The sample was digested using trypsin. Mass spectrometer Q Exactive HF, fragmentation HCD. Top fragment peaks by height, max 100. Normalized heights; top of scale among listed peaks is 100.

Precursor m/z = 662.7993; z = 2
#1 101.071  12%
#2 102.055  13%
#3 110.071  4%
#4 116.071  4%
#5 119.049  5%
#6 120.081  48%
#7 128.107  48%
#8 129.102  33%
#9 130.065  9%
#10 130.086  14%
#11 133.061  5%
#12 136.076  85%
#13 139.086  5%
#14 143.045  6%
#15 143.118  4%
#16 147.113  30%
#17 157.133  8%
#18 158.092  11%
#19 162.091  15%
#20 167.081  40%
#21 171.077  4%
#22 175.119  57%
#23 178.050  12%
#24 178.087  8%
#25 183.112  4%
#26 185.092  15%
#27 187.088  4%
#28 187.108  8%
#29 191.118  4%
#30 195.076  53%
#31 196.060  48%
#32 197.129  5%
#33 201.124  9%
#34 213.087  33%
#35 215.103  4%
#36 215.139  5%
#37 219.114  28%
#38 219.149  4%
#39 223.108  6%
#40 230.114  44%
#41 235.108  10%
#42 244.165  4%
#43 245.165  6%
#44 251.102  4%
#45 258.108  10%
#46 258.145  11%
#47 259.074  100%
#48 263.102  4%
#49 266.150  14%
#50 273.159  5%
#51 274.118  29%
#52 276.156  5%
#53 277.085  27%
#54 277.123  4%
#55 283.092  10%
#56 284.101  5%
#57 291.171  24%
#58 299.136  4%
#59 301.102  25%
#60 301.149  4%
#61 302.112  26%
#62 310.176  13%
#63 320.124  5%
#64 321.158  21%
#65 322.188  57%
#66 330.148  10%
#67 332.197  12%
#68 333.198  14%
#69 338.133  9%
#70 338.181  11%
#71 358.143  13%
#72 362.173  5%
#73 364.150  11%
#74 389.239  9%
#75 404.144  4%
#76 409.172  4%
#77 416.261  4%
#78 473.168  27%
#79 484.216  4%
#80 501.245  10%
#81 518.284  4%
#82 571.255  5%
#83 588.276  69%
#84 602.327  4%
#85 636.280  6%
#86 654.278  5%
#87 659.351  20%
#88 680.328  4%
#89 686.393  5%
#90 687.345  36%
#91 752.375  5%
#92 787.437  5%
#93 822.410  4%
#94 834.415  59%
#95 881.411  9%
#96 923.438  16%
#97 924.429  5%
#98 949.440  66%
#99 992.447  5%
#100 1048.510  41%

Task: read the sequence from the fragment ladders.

Charge 2+ and m/z 662.7993 put the neutral mass of the precursor at 1323.584 Da.

y ions read from the C-terminal end; the starting point is water plus a proton (19.018):
y1 175.119: +156.101 = R
y2 338.181: +163.062 = Y
y3 501.245: +163.064 = Y
y4 588.276: +87.031 = S
y5 687.345: +99.069 = V
y6 834.415: +147.070 = F
y7 949.440: +115.025 = D
y8 1048.510: +99.070 = V
Remaining mass between the last y ion and MH+: 276.08 = possibly E + M(+15.99)

Sequence with mass gaps: (276.08 Da)VDFVSYYR.

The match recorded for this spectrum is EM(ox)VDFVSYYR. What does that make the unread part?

276.08: EM(ox), 276.078 by calculation
The peptide's calculated mass is 1323.581 Da.

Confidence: secure, 99%
Fragment ions: a1 = 102.055, Imm-F = 120.081, Imm-Y = 136.076, y1-NH3 = 158.092, y1 = 175.119, internal VS = 187.108, b2-CH4SO = 213.087, internal VD = 215.103, internal SY-CO = 223.108, internal DF-CO = 235.108, internal SY = 251.102, b2-H2O = 259.074, internal DF = 263.102, b2 = 277.085, y2-NH3 = 321.158, y2 = 338.181, b3-H2O = 358.143, internal VDF = 362.173, b4-H2O = 473.168, y3-NH3 = 484.216, y3 = 501.245, y4-NH3 = 571.255, y4 = 588.276, prec-NH3++ = 654.278, y5 = 687.345, y6 = 834.415, y7 = 949.440, y8 = 1048.510